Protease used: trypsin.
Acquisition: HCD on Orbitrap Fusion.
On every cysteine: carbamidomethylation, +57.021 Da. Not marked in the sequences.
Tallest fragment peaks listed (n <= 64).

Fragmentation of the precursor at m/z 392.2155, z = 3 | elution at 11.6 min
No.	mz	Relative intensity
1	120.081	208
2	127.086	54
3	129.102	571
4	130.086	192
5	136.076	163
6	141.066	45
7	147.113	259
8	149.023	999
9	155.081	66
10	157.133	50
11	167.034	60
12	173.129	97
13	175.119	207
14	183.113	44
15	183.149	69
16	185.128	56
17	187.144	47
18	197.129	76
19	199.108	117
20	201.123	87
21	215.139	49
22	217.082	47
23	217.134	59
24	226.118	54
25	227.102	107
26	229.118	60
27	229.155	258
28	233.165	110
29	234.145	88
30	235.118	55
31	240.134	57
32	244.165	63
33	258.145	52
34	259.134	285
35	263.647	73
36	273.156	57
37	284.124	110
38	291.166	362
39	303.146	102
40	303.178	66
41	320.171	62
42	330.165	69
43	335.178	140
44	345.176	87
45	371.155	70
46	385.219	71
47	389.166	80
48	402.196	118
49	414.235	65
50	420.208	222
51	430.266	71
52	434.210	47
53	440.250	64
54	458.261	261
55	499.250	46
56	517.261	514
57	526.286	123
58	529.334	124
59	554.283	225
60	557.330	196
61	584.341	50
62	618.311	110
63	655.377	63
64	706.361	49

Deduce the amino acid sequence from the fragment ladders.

The precursor ion at m/z 392.2155 carries charge 3+, so its neutral mass is 1173.625 Da.

y series | from C-terminus | start H2O + H+ (19.018):
y1 147.113: +128.095 = K
y2 234.145: +87.032 = S
y3 291.166: +57.021 = G
y4 420.208: +129.042 = E
y5 517.261: +97.053 = P
y6 618.311: +101.050 = T
MH+ exceeds the last y ion by 556.32, corresponding to a gap, left open

b series, N-terminal residue first, counted from a proton (1.007):
b ion 345.176: +344.169 = a gap, left open
b ion 458.261: +113.085 = L/I
b ion 557.330: +99.069 = V

These steps get as far as (344.169 Da)LVTPEGSK, leaving the gaps open. L stands for leucine or isoleucine, which have the same mass.

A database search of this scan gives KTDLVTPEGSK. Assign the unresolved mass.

344.169 Da is KTD, whose residues add up to 344.170.
Total: 1173.624 Da calculated, 1173.625 Da from the precursor.

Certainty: 0.99
Ion assignments: 129.102 -> y1-H2O | 130.086 -> y1-NH3 | 147.113 -> y1 | 234.145 -> y2 | 259.134 -> y5++ | 273.156 -> y3-H2O | 284.124 -> int PEG | 291.166 -> y3 | 330.165 -> int TDL | 345.176 -> b3 | 371.155 -> int PEGS | 402.196 -> y4-H2O | 420.208 -> y4 | 430.266 -> a4 | 440.250 -> b4-H2O | 458.261 -> b4 | 499.250 -> y5-H2O | 517.261 -> y5 | 529.334 -> a5 | 557.330 -> b5 | 618.311 -> y6